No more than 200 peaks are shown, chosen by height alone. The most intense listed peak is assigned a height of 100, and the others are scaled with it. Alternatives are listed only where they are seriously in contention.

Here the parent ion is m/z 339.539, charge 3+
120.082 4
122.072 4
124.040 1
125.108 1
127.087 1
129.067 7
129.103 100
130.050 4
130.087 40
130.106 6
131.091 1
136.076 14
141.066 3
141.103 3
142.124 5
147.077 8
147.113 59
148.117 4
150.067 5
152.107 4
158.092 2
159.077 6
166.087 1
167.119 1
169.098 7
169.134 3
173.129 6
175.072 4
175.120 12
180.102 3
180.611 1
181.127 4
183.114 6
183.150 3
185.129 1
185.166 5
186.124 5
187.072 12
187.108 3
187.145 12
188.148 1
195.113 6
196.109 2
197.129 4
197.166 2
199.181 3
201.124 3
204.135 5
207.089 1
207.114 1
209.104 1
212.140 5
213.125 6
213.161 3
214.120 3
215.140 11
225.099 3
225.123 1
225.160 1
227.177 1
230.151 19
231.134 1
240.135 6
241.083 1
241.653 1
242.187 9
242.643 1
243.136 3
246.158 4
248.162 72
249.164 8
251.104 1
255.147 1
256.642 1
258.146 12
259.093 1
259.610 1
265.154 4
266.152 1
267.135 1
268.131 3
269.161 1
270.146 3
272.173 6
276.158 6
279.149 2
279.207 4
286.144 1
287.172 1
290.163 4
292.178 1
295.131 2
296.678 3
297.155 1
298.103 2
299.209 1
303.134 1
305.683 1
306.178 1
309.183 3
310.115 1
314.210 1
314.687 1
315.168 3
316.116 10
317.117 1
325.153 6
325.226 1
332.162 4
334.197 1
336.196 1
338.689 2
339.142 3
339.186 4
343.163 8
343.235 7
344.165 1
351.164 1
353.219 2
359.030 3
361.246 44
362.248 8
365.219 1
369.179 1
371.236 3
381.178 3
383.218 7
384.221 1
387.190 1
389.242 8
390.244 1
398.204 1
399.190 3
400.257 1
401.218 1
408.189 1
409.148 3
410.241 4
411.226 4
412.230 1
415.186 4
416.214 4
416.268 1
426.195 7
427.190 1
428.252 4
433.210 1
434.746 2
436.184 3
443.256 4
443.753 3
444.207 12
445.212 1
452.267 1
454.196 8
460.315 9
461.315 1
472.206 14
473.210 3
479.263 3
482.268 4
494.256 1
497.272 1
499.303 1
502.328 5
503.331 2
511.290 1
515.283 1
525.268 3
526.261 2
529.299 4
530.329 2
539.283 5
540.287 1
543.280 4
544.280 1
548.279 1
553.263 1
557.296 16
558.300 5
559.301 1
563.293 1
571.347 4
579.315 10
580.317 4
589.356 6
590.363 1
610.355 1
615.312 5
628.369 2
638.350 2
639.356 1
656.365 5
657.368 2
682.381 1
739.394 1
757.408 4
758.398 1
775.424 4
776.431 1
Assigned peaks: 129.10 is y1-H2O, 130.09 is y1-NH3, 130.11 is y1-H2O+i, 131.09 is y1-NH3+i, 141.10 is b3-H2O(2+), 147.11 is y1, 148.12 is y1+i, 181.13 is y3(2+), 225.16 is b2-NH3, 230.15 is y2-H2O, 231.13 is y2-NH3, 242.19 is b2, 248.16 is y2, 249.16 is y2+i, 270.15 is b5-H2O(2+), 279.15 is b5(2+), 297.16 is int. KGE-H2O, 298.10 is int. GEE-H2O, 299.21 is b3, 314.21 is int. VLT, 315.17 is int. KGE, 316.12 is int. GEE, 317.12 is int. GEE+i, 343.24 is y3-H2O, 361.25 is y3, 362.25 is y3+i, 400.26 is a4, 410.24 is b4-H2O, 411.23 is b4-NH3, 412.23 is b4-NH3+i, 415.19 is int. GEEV, 428.25 is b4, 443.26 is y8-H2O(2+), 452.27 is y8(2+), 460.32 is y4, 461.32 is y4+i, 529.30 is a5, 539.28 is b5-H2O, 540.29 is b5-H2O+i, 557.30 is b5, 558.30 is b5+i, 559.30 is b5+2i, 571.35 is y5-H2O, 589.36 is y5, 590.36 is y5+i, 628.37 is a6, 638.35 is b6-H2O, 639.36 is b6-H2O+i, 656.37 is b6, 657.37 is b6+i, 757.41 is y7-H2O, 758.40 is y7-NH3, 775.42 is y7, 776.43 is y7+i
First choice: LKGEEVLTK
Reliability: very strong, 99%
Could also be: none close
Mods: none; Formula: C45H81N11O15; Cleavages seen: 8 of 8; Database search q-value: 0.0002; Precursor neutral mass: 1015.595 Da; Order taken from the database: none

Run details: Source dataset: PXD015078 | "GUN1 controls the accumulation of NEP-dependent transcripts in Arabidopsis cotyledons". Organism of origin: Arabidopsis thaliana. Sample details: strain: Col-0; genotype: wild type; material: seedlings (cotyledons); treatment: none (no lincomycin); time: 6 days after sowing; extract: soluble protein fraction. Cleavage enzyme: trypsin. Instrument used: Q Exactive.